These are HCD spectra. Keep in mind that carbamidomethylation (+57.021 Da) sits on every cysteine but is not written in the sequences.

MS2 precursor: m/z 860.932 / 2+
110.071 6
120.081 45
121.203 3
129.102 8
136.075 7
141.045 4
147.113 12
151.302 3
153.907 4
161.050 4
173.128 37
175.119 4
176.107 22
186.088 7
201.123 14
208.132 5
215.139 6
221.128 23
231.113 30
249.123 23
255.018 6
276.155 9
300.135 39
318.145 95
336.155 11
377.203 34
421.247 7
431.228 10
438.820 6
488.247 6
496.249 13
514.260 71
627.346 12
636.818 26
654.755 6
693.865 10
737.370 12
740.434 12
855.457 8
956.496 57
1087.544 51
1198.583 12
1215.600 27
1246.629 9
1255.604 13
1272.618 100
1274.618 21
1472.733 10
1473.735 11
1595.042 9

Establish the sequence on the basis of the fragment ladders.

Precursor m/z 860.932 at 2+ works out to 1719.849 Da neutral mass.

From a start of water plus a proton (19.018), the y ions read from the C-terminal end:
y1 147.113: +128.095 = K
y2 276.155: +129.042 = E
y3 377.203: +101.048 = T
y4 514.260: +137.057 = H
y5 627.346: +113.086 = L/I
y6 740.434: +113.088 = L/I
y7 855.457: +115.023 = D
y8 956.496: +101.039 = T
y9 1087.544: +131.048 = M
y10 1215.600: +128.056 = Q
y11 1272.618: +57.018 = G
y13 1472.733: +200.115 = maybe L/I + S, or T + V; order not shown
Step from the last y ion to MH+: 248.12 = maybe F + T; order not shown

b ions: N-terminus first, starting mass one proton (1.007):
b2 249.123: +248.116 = maybe F + T; order not shown
b3 336.155: +87.032 = S

Given the precursor mass, the b ion at 336.155 and the y ion at 1272.618 break bonds that are 113.09 apart: L/I

The steps fix [248.116]SLGQMTDLLHTEK, where a mass stands for residues that they leave open. I and L are not distinguished.

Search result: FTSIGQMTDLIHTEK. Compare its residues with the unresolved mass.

The gap of 248.116 is FT, calculated 248.116.
The whole peptide comes to 1719.850 Da, against 1719.849 measured.

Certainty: near certain, 99%
Peak identities: [(147.113, "y1"), (276.155, "y2"), (377.203, "y3"), (514.260, "y4"), (627.346, "y5"), (740.434, "y6"), (855.457, "y7"), (956.496, "y8"), (1087.544, "y9"), (1215.600, "y10"), (1272.618, "y11"), (636.818, "y11 2+"), (1472.733, "y13"), (249.123, "b2"), (336.155, "b3"), (129.102, "y1-H2O"), (496.249, "y4-H2O"), (1198.583, "y10-NH3"), (1255.604, "y11-NH3"), (231.113, "b2-H2O"), (318.145, "b3-H2O"), (431.228, "b4-H2O"), (488.247, "b5-H2O"), (221.128, "a2"), (173.128, "internal-SI-CO"), (186.088, "internal-GQ"), (201.123, "internal-SI"), (110.071, "imm(H)"), (120.081, "imm(F)"), (1473.735, "y13 13C")]